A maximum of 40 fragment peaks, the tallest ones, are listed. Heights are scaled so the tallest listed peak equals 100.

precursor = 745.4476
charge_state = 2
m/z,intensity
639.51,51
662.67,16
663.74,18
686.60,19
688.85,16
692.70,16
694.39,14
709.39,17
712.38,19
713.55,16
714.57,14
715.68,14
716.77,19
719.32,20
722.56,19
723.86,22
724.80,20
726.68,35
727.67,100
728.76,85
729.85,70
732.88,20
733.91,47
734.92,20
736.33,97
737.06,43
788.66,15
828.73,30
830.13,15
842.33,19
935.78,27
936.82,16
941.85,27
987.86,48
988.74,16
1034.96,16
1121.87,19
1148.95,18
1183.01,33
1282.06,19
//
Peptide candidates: {"HAVQLLTPASIIAR": "90%"}
Molecular formula: C67H116N20O18 | Calculated monoisotopic mass: 1488.8776 Da | Mass error: +2.0 ppm | Cleavages seen: 5 of 13 | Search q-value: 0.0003 | From protein: RuvB-like helicase (SELMODRAFT_231785, D8R4G5) | Position in protein: 404-417 | Species: Selaginella moellendorffii | Measured neutral mass: 1488.881 Da
Fragment matches: y(7) = 727.67 | prec-H2O^2 = 736.33 | y(11) = 1183.01 | y(8) = 828.73 | y(9) = 941.85 | y(12) = 1282.06 | b(6) = 662.67

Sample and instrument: The sample was prepared from Selaginella moellendorffii. Experimental condition: run type: fraction series; material: green tissue; extract: native protein extract, size exclusion chromatography; fraction: SEC fraction 06. enzyme=trypsin. Measured on Orbitrap Fusion Lumos. Expect fragment mass errors of up to 0.5 m/z.